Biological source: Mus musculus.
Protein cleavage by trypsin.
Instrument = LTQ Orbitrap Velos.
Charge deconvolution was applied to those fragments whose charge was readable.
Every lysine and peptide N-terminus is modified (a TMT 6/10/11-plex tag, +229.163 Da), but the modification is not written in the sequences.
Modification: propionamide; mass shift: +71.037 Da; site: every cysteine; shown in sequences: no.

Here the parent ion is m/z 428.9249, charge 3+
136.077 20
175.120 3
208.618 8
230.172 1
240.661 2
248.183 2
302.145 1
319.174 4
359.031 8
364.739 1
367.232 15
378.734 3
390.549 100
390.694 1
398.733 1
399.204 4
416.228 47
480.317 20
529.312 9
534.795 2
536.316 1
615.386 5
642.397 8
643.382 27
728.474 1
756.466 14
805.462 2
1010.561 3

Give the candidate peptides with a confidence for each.
HIYLLPSGR - secure, 99%

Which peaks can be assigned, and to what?
immonium Y: 136.077
y1: 175.120
y4^2: 208.618
tag ion: 230.172
b2^2: 240.661
y3-NH3: 302.145
y3: 319.174
b1: 367.232
b4^2: 378.734
y4-NH3: 399.204
y4: 416.228
b2: 480.317
y5: 529.312
a3: 615.386
y6: 642.397
b3: 643.382
a4: 728.474
b4: 756.466
y7: 805.462

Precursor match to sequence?
The deviation from the calculated m/z of 428.9257 is -1.9 ppm.

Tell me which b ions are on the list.
b1, b2, b3 and b4.

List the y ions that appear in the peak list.
y1, y3, y4, y5, y6 and y7.